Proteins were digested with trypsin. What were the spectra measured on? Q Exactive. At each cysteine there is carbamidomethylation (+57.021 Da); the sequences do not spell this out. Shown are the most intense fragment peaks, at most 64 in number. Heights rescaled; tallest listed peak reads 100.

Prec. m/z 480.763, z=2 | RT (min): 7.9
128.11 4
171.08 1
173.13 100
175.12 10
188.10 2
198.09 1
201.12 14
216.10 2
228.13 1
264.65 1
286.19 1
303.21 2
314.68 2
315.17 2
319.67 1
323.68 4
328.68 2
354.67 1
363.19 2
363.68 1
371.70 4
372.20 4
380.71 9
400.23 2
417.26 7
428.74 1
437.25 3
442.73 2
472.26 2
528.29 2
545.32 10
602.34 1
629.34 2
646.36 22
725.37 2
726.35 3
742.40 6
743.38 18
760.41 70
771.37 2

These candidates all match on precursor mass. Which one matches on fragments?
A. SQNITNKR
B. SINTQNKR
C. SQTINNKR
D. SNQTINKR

B - SINTQNKR. Compare the matched b and y ions: 5 for A, 11 for B, 5 for C and 4 for D.

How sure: 99%
Explained peaks:
173.13 a2
175.12 y1
188.10 int NT-CO
198.09 int NT-H2O
201.12 b2
216.10 int NT
228.13 int IN
264.65 y4-NH3 2+
286.19 y2-NH3
303.21 y2
314.68 y5-H2O 2+
315.17 b3
323.68 y5 2+
371.70 y6-H2O 2+
372.20 y6-NH3 2+
380.71 y6 2+
400.23 y3-NH3
417.26 y3
428.74 y7-NH3 2+
437.25 y7 2+
472.26 precursor-NH3 2+
528.29 y4-NH3
545.32 y4
629.34 y5-NH3
646.36 y5
742.40 y6-H2O
743.38 y6-NH3
760.41 y6